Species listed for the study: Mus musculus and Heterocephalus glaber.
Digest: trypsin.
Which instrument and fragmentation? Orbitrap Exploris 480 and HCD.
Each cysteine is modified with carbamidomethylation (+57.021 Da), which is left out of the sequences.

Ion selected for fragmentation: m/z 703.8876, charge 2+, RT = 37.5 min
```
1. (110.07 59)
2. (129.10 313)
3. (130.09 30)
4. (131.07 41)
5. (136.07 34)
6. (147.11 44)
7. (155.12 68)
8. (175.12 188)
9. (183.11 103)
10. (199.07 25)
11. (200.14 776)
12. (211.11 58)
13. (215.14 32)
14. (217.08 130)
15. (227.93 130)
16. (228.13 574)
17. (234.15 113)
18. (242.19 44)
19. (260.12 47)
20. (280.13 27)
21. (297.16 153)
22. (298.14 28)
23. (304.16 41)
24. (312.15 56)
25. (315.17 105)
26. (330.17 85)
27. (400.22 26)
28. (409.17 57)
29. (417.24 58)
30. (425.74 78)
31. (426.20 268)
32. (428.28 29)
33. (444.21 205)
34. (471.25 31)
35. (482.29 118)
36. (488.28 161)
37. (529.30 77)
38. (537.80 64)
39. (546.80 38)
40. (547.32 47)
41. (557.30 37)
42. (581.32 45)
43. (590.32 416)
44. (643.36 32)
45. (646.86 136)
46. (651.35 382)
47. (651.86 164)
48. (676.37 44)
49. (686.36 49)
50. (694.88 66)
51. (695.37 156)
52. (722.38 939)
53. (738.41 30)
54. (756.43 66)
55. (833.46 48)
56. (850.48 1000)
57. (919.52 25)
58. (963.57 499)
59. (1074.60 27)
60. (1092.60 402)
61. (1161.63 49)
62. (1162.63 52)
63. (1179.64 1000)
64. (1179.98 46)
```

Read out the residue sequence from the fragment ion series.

Precursor m/z 703.8876, charge 2+, neutral mass 1405.761 Da.

y series from the C-terminal end, starting value H2O + H+ (19.018):
y1 175.12: +156.10 = R
y2 304.16: +129.04 = E
y3 417.24: +113.08 = L/I
y4 488.28: +71.04 = A
y5 651.35: +163.07 = Y
y6 722.38: +71.03 = A
y7 850.48: +128.10 = K
y8 963.57: +113.09 = L/I
y9 1092.60: +129.03 = E
y10 1179.64: +87.04 = S
Delta mass, final y ion to intact peptide (MH+): 227.13 = a gap that fits A + R, or L/I + N, or Q + V (order open)

b series, N-terminal end first, starting from the mass of a proton (1.007):
b2 228.13: +227.12 = a gap that fits A + R, or L/I + N, or Q + V (order open)
b3 315.17: +87.04 = S
b4 444.21: +129.04 = E
b5 557.30: +113.09 = L/I
b7 756.43: +199.13 = a gap that fits A + K (order open)

Putting the steps together: [227.12]SELKAYALER. This is not a full sequence. L stands for leucine or isoleucine, which have the same mass.

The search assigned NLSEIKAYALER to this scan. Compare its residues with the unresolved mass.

227.12: NL, 227.127 by calculation
Calculated mass 1405.757 Da; observed 1405.761 Da.

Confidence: secure
Matched peaks:
mz,ion
175.12,y1
304.16,y2
417.24,y3
488.28,y4
651.35,y5
722.38,y6
850.48,y7
425.74,y7²⁺
963.57,y8
482.29,y8²⁺
1092.60,y9
546.80,y9²⁺
1179.64,y10
590.32,y10²⁺
646.86,y11²⁺
228.13,b2
315.17,b3
444.21,b4
557.30,b5
756.43,b7
400.22,y3-NH3
471.25,y4-NH3
833.46,y7-NH3
1074.60,y9-H2O
537.80,y9-H2O²⁺
1161.63,y10-H2O
581.32,y10-H2O²⁺
211.11,b2-NH3
297.16,b3-H2O
298.14,b3-NH3
426.20,b4-H2O
738.41,b7-H2O
200.14,a2
529.30,a5
694.88,p-H2O²⁺
695.37,p-NH3²⁺
199.07,SE-H2O internal
217.08,SE internal
242.19,IK internal
312.15,LSE-H2O internal
330.17,LSE internal
136.07,Y immonium
1162.63,y10-H2O isotope